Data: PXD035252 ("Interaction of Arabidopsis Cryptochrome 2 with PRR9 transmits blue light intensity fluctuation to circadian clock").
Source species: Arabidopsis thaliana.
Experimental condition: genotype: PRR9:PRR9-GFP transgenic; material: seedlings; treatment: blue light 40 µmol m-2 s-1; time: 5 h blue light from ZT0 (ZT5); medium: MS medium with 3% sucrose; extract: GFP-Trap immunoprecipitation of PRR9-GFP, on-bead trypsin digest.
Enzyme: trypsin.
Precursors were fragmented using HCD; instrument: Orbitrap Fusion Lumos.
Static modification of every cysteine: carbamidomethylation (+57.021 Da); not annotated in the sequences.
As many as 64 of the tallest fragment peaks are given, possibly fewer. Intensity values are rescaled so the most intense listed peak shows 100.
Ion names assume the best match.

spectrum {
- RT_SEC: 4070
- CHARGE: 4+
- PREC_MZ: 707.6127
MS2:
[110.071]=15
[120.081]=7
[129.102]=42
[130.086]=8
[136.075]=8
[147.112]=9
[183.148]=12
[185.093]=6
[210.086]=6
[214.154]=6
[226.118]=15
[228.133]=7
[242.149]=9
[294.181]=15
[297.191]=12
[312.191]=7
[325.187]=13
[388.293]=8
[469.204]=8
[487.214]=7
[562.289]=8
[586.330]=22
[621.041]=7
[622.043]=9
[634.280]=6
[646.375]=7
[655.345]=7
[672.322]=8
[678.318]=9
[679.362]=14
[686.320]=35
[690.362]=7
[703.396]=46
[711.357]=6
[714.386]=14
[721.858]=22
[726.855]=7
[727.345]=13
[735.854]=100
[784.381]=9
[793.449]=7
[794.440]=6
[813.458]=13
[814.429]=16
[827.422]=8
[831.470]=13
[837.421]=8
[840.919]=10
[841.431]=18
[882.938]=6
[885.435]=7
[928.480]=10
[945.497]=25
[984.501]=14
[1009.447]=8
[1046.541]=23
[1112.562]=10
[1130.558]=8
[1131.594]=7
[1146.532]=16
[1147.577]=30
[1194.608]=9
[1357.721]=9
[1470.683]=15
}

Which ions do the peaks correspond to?
Imm-H = 110.071, Imm-F = 120.081, y1-H2O = 129.102, y1-NH3 = 130.086, y1 = 147.112, int. PGA = 226.118, int. GAV = 228.133, int. PIT-H2O = 294.181, int. PIT = 312.191, int. PGAV = 325.187, y3 = 388.293, b4-H2O = 469.204, b4 = 487.214, b5 = 634.280, y5 = 646.375, y12²⁺ = 679.362, b12²⁺ = 686.320, y6 = 703.396, b13-H2O²⁺ = 726.855, b13-NH3²⁺ = 727.345, b13²⁺ = 735.854, b14²⁺ = 784.381, y7-H2O = 813.458, y7-NH3 = 814.429, y7 = 831.470, b15²⁺ = 840.919, b16-NH3²⁺ = 882.938, y8-NH3 = 928.480, y8 = 945.497, b8 = 1009.447, y9 = 1046.541, y10-NH3 = 1130.558, b9 = 1146.532, y10 = 1147.577, y12 = 1357.721, b13 = 1470.683

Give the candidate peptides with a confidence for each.
DDKQFFIDHPGAVPITTNQGEELKK
Confidence: 99%
Other contenders: -

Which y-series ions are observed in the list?
y1, y3, y5, y6, y7, y8, y9, y10 and y12.

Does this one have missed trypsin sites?
Missed after K3 and K24; count 2.